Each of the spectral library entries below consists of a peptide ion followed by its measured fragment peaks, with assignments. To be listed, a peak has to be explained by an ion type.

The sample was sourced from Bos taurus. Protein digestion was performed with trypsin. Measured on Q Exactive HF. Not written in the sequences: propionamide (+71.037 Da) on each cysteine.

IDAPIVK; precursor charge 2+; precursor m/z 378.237
70.066 70 immonium P
72.081 281 immonium V
84.081 43 immonium K-NH3
86.097 999 immonium L/I
88.039 12 immonium D
129.102 60 y(1)-H2O
130.086 25 y(1)-NH3
147.113 54 y(1)
169.098 15 AP internal
183.149 30 PI-CO internal
185.165 37 IV-CO internal
201.123 87 a(2)
211.145 32 PI internal
213.160 18 IV internal
228.171 15 y(2)-H2O
229.118 83 b(2)
246.181 70 y(2)
282.182 20 API internal
284.125 45 DAP internal
310.213 23 PIV internal
369.213 19 a(4)
381.251 17 APIV internal
397.209 47 b(4)
456.318 88 y(4)
527.354 99 y(5)
624.371 12 y(6)-H2O
642.382 146 y(6)
Probability: 0.99

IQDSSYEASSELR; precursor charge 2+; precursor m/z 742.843
175.118 309 y(1)
225.123 279 b(2)-NH3
242.149 470 b(2)
244.093 187 QD internal
288.204 230 y(2)
357.176 157 b(3)
591.304 291 y(5)
662.342 300 y(6)
677.306 195 y(12)-H2O²⁺
791.391 243 y(7)
954.447 258 y(8)
1041.487 369 y(9)
1128.521 353 y(10)
1243.542 999 y(11)
Probability: 0.99

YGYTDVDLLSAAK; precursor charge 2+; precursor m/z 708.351
129.102 182 y(1)-H2O
130.086 91 y(1)-NH3
136.076 999 immonium Y
147.113 184 y(1)
193.098 78 a(2)
201.123 104 y(2)-NH3
221.092 195 b(2)
265.119 89 YT internal
376.219 76 y(4)
489.304 75 y(5)
585.362 84 y(6)-NH3
602.383 66 y(6)
717.414 150 y(7)
816.475 102 y(8)
931.506 220 y(9)
1032.555 196 y(10)
Probability: 0.90